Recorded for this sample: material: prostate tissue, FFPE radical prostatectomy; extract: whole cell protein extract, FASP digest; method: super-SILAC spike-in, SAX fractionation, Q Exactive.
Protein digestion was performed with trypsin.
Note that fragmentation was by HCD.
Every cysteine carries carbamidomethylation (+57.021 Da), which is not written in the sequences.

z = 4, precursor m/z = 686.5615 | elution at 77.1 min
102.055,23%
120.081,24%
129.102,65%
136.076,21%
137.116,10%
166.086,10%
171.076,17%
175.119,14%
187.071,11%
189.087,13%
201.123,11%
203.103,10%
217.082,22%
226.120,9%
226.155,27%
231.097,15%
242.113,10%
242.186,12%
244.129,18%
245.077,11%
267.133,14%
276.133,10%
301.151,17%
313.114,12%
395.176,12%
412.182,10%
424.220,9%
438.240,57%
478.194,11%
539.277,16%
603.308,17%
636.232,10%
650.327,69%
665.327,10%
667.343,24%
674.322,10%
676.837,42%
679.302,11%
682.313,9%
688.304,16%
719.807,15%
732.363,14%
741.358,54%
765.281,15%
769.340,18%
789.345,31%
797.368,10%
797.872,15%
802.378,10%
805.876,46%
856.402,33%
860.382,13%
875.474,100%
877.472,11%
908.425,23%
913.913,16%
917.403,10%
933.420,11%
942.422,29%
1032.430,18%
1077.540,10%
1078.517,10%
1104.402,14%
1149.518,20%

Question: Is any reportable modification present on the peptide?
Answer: Yes. What should be reported: deamidation on N3.

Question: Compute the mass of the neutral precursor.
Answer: The calculation (m/z − 1.00728) × 4 returns 2742.217 Da.

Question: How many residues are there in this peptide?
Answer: It has 24 residues.

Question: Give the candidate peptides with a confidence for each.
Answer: LKN[Deamidated]GMEDAGDTEEFQSDPKPSQYR
Confidence in the match: 99%

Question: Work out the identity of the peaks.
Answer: {"875.474": "y7", "650.327": "y5", "438.240": "y7^2", "741.358": "y12^2", "805.876": "y13^2", "676.837": "y11^2", "856.402": "y14^2", "789.345": "b7", "942.422": "y16^2", "226.155": "internal PK", "120.081": "immonium F", "102.055": "immonium E", "217.082": "internal DT", "136.076": "immonium Y", "1032.430": "b10", "244.129": "internal KN[Deamidated]", "301.151": "internal KN[Deamidated]G", "913.913": "y15^2", "797.872": "y13-17^2 isotope", "231.097": "internal TE", "175.119": "y1", "189.087": "internal DT-28", "860.382": "b8", "242.186": "b2", "395.176": "b7^2", "933.420": "y16-18^2", "187.071": "internal DA", "245.077": "internal ED", "478.194": "internal FQSD", "203.103": "internal TE-28", "674.322": "b6", "1077.540": "y9", "276.133": "internal FQ", "917.403": "b9", "797.368": "y13-17^2"}

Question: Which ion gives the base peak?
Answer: The peak at m/z 875.474 is y7: the last 7 residues (PKPSQYR), charge 1+.